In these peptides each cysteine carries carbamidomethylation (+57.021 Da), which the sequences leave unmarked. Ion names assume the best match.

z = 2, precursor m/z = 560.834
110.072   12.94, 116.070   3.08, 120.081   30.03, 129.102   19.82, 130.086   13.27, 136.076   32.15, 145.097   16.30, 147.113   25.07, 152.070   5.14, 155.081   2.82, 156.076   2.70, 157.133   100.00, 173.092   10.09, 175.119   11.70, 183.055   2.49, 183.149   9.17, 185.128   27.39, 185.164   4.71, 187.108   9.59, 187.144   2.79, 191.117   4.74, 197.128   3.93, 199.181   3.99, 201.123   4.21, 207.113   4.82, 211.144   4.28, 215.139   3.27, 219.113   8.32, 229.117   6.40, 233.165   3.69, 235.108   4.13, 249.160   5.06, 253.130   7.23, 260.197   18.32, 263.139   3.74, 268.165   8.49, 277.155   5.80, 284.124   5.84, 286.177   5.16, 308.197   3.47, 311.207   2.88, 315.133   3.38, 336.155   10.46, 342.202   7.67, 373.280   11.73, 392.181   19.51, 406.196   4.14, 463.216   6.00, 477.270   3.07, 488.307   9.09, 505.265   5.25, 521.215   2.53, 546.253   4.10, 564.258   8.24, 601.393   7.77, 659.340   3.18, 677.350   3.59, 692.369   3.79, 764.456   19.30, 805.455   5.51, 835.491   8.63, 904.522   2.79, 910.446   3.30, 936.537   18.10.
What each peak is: 129.102 y1-H2O, 130.086 y1-NH3, 136.076 Imm-Y, 145.097 internal TA-CO, 147.113 y1, 155.081 internal TA-H2O, 157.133 a2, 173.092 internal TA, 185.128 b2, 187.144 internal IT-CO, 197.128 internal IT-H2O, 201.123 internal LD-CO, 207.113 internal AY-CO, 215.139 internal IT, 229.117 internal LD, 235.108 internal AY, 249.160 internal YL-CO, 260.197 y2, 268.165 b3-H2O, 277.155 internal YL, 286.177 b3, 336.155 internal TAY, 342.202 internal LDL, 373.280 y3, 392.181 internal YLD, 463.216 internal AYLD, 488.307 y4, 505.265 internal YLDL, 601.393 y5, 764.456 y6, 835.491 y7, 936.537 y8
Likeliest peptide: AITAYLDLLK (0.99)
Molecular formula: C53H89N11O15 | Calculated mass: 1119.6540 Da | Intensity explained: 70% | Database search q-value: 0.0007 | Precursor neutral mass: 1119.653 Da | Order not shown by the fragments: A1-I2

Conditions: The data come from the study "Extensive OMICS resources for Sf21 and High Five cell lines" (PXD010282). Species listed for the study: Spodoptera frugiperda and Trichoplusia ni. Peptides were generated by digestion with trypsin. Fragment m/z values are singly charged equivalents where a charge could be assigned, and as recorded otherwise.